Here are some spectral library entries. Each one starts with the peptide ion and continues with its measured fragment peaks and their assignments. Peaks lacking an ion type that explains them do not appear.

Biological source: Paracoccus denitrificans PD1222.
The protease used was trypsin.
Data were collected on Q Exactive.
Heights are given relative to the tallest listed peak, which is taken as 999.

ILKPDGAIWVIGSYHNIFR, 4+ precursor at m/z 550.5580
Masse 159.092 Int. 999 [immonium W]
Masse 175.119 Int. 280 [y1]
Masse 199.180 Int. 89 [a2]
Masse 227.179 Int. 146 [b2]
Masse 258.160 Int. 253 [WV-CO internal]
Masse 286.155 Int. 204 [WV internal]
Masse 322.188 Int. 64 [y2]
Masse 341.146 Int. 224 [PDGA internal]
Masse 343.690 Int. 94 [y5²⁺]
Masse 435.272 Int. 76 [y3]
Masse 454.233 Int. 75 [PDGAI internal]
Masse 497.250 Int. 314 [y8²⁺]
Masse 553.792 Int. 346 [y9²⁺]
Masse 603.327 Int. 83 [y10²⁺]
Masse 686.372 Int. 241 [y5]
Masse 695.407 Int. 337 [b7]
Masse 808.499 Int. 304 [b8]
Masse 993.490 Int. 550 [y8]
Masse 1106.573 Int. 271 [y9]
P(correct): 0.99